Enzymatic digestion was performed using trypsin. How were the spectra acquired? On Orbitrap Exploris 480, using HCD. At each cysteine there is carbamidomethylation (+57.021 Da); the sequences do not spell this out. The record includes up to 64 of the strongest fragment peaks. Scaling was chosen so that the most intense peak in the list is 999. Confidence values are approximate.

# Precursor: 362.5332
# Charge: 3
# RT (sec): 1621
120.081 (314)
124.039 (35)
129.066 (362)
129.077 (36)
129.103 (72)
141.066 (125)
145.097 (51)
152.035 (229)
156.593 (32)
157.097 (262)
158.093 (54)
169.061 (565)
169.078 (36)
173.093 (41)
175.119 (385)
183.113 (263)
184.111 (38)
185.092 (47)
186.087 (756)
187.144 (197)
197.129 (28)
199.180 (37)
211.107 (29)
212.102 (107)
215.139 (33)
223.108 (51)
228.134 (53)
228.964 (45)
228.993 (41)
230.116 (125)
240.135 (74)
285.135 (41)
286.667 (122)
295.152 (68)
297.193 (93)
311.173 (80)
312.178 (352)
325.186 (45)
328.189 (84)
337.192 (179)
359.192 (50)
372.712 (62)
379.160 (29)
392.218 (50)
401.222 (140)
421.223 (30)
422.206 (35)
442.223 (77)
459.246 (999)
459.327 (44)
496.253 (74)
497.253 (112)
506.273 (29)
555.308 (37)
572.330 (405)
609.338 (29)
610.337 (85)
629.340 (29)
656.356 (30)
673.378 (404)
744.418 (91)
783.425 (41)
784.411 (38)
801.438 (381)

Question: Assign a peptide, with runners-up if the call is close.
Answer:
1) GQVGATIFHR 99%

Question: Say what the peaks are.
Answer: 175.119: y1; 312.178: y2; 156.593: y2(2+); 459.246: y3; 572.330: y4; 286.667: y4(2+); 673.378: y5; 337.192: y5(2+); 744.418: y6; 372.712: y6(2+); 801.438: y7; 401.222: y7(2+); 186.087: b2; 295.152: y2-NH3; 442.223: y3-NH3; 555.308: y4-NH3; 656.356: y5-NH3; 328.189: y5-H2O(2+); 783.425: y7-H2O; 784.411: y7-NH3; 392.218: y7-H2O(2+); 506.273: y9-NH3(2+); 169.061: b2-NH3; 496.253: b6-H2O; 609.338: b7-H2O; 158.093: a2; 129.066: int. GA; 129.103: int. VG-CO; 145.097: int. AT-CO; 157.097: int. VG; 173.093: int. AT; 187.144: int. TI-CO; 197.129: int. TI-H2O; 212.102: int. GAT-H2O; 215.139: int. TI; 228.134: int. QV; 230.116: int. GAT; 285.135: int. FH; 120.081: immonium F

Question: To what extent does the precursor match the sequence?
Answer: With a calculated m/z of 362.5332, the error comes to 0.0 ppm.